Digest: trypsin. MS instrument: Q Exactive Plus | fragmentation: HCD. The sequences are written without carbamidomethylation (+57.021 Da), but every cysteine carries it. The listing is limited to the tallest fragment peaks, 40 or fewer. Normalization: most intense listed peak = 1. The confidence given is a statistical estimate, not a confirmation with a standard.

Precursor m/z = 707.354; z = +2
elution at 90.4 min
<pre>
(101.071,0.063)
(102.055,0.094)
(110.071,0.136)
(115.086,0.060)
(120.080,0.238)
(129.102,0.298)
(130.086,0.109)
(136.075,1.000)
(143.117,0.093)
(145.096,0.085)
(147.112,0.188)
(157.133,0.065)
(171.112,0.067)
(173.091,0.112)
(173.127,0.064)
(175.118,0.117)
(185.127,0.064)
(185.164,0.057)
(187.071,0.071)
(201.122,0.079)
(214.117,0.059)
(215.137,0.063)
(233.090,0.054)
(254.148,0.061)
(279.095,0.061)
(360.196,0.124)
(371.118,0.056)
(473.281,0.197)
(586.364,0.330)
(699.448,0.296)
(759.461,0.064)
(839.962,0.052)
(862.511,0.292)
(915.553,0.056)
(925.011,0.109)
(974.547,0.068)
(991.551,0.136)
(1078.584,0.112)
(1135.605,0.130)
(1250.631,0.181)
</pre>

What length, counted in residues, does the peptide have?
The peptide has 12 residues.

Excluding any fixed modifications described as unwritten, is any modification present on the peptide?
Negative.

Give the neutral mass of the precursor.
Evaluating 2 × (m/z − 1.00728) gives 1412.693 Da.

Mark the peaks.
- 102.055: imm E
- 136.075: imm Y
- 175.118: y1
- 279.095: b2
- 360.196: y3
- 473.281: y4
- 586.364: y5
- 699.448: y6
- 862.511: y7
- 991.551: y8
- 1078.584: y9
- 1135.605: y10
- 1250.631: y11

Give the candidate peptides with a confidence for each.
YDGSEYLLLNAR, probability 99%

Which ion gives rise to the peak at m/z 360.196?
The peak at m/z 360.196 is the ion y3, which here means the last 3 residues (NAR), charge 1+.

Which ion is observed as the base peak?
m/z 136.075 corresponds to imm Y, i.e. the immonium ion of tyrosine.